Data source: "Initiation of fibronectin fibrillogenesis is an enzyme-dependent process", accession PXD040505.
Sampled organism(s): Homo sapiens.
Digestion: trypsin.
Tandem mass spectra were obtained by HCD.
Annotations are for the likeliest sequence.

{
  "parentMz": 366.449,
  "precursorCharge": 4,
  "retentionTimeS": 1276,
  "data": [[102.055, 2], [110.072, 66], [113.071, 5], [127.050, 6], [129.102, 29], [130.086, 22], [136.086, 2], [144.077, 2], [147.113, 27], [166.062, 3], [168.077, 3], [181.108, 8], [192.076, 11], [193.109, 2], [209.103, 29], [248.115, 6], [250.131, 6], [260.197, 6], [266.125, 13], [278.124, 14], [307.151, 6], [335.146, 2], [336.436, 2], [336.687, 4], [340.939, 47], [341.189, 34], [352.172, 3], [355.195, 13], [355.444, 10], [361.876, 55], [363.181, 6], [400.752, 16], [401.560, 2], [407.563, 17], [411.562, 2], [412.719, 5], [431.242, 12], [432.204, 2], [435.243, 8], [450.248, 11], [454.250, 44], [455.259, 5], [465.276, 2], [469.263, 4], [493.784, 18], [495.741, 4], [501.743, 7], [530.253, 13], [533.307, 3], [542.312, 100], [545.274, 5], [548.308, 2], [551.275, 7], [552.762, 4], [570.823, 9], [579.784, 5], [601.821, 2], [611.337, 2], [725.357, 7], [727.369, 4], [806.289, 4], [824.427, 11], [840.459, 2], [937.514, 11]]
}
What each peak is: 542.312 (y10^2), 110.072 (imm H), 361.876 (y10^3), 129.102 (y1-H2O), 147.113 (y1), 130.086 (y1-NH3), 493.784 (y9^2), 400.752 (y7^2), 266.125 (int(AH[Carbamidomethyl])), 450.248 (y12^3), 260.197 (y2), 552.762 (b11^2), 533.307 (y10-H2O^2), 168.077 (b3-H2O), 102.055 (imm E), 465.276 (y8^2)
Rank 1: GGAH[Carbamidomethyl]PGEGRVEVLK
Conf.: 35%
Alternative assignments: [Carbamidomethyl]-GGAHPGEGRVEVLK, 35%